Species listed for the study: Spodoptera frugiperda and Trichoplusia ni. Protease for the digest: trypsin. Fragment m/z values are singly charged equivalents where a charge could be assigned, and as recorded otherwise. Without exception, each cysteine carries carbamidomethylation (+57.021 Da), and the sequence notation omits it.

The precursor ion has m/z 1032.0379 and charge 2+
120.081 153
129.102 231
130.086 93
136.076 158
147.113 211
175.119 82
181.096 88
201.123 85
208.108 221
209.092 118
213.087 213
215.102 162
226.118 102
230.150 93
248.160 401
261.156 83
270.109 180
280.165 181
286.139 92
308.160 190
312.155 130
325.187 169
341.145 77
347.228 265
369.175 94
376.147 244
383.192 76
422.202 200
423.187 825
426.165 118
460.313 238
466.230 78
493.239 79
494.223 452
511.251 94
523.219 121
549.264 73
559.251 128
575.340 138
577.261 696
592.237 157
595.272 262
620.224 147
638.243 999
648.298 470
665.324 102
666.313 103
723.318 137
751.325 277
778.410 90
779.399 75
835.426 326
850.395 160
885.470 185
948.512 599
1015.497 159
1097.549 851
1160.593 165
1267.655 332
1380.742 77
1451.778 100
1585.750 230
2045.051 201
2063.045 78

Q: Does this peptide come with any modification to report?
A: No, nothing to report.

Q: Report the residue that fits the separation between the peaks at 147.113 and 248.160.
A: It works out to 101.047, which fits threonine (T) (residue mass 101.048).

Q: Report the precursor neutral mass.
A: From (m/z − 1.00728) × 2 we get 2062.061 Da.

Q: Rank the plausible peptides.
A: QPVDATALGIPDYFDIVTK 99%

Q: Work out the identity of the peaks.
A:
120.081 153 imm. F
129.102 231 y1-18
130.086 93 y1-17
136.076 158 imm. Y
147.113 211 y1
175.119 82 ?
181.096 88 ?
201.123 85 int(VT)
208.108 221 b2-18
209.092 118 b2-17
213.087 213 int(PD)
215.102 162 int(VD)
226.118 102 b2
230.150 93 y2-18
248.160 401 y2
261.156 83 ?
270.109 180 ?
280.165 181 ?
286.139 92 int(VDA)
308.160 190 b3-17
312.155 130 int(PVD)
325.187 169 b3
341.145 77 ?
347.228 265 y3
369.175 94 ?
376.147 244 int(PDY)
383.192 76 int(PVDA)
422.202 200 b4-18
423.187 825 b4-17
426.165 118 int(DYF)
460.313 238 y4
466.230 78 ?
493.239 79 b5-18
494.223 452 b5-17
511.251 94 b5
523.219 121 int(PDYF)
549.264 73 ?
559.251 128 ?
575.340 138 y5
577.261 696 ?
592.237 157 ?
595.272 262 b6-17
620.224 147 ?
638.243 999 int(PDYFD)
648.298 470 ?
665.324 102 b7-18
666.313 103 b7-17
723.318 137 ?
751.325 277 int(PDYFDI)
778.410 90 b8-18
779.399 75 b8-17
835.426 326 b9-18
850.395 160 ?
885.470 185 y7
948.512 599 b10-18
1015.497 159 ?
1097.549 851 y9
1160.593 165 b12-18
1267.655 332 y11
1380.742 77 y12
1451.778 100 y13
1585.750 230 b15-18
2045.051 201 ?
2063.045 78 ?

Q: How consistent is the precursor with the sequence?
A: The error is -0.5 ppm, given a calculated m/z of 1032.0384.

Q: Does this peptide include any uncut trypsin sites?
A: None.

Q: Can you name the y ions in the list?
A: y1, y2, y3, y4, y5, y7, y9, y11, y12 and y13.

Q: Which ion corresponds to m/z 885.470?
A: The m/z 885.470 peak is y7, meaning the last 7 residues (YFDIVTK), charge 1+.